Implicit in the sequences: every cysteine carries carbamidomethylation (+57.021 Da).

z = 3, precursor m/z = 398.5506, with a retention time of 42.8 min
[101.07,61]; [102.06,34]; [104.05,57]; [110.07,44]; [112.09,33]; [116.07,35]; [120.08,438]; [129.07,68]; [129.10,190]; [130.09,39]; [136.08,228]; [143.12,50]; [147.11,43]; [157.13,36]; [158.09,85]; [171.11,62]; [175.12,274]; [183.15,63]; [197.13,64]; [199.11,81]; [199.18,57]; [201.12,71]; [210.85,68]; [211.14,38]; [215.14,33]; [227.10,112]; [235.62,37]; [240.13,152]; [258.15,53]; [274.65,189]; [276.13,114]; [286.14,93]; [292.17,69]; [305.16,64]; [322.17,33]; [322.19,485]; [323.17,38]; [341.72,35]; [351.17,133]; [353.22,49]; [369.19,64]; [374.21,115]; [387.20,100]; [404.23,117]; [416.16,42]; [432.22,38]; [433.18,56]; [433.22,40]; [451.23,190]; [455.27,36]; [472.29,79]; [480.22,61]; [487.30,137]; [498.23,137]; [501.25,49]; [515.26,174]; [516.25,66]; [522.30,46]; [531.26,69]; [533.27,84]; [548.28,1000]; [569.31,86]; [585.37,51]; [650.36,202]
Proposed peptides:
#1 EKFQIPEFR	0.99
Modified residues: none
Molecular formula: C56H84N14O15
Mass error: +4.9 ppm
Explained intensity: 59%
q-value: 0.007
From protein: Myosin-10-like (LOC116307794, A0A6P8J216)
Position in protein: 555-563
Observed mass: 1192.630 Da
Fragment assignments:
* 175.12 = y1
* 322.19 = y2
* 451.23 = y3
* 548.28 = y4
* 274.65 = y4++
* 258.15 = b2
* 533.27 = b4
* 158.09 = y1-NH3
* 305.16 = y2-NH3
* 433.22 = y3-H2O
* 531.26 = y4-NH3
* 240.13 = b2-H2O
* 387.20 = b3-H2O
* 515.26 = b4-H2O
* 516.25 = b4-NH3
* 102.06 = a1
* 183.15 = internal-IP-CO
* 199.11 = internal-PE-CO
* 211.14 = internal-IP
* 227.10 = internal-PE
* 276.13 = internal-FQ
* 404.23 = internal-KFQ
* 101.07 = imm. Q
* 112.09 = imm. R-NH3
* 120.08 = imm. F

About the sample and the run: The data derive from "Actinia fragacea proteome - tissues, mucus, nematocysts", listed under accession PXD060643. The origin of the sample is Actinia fragacea. Conditions of this sample: extract: SDT buffer protein extract, trypsin digest. The protein sample was treated with trypsin for digestion. For these measurements the instrument was Q Exactive HF and fragmentation was done by HCD.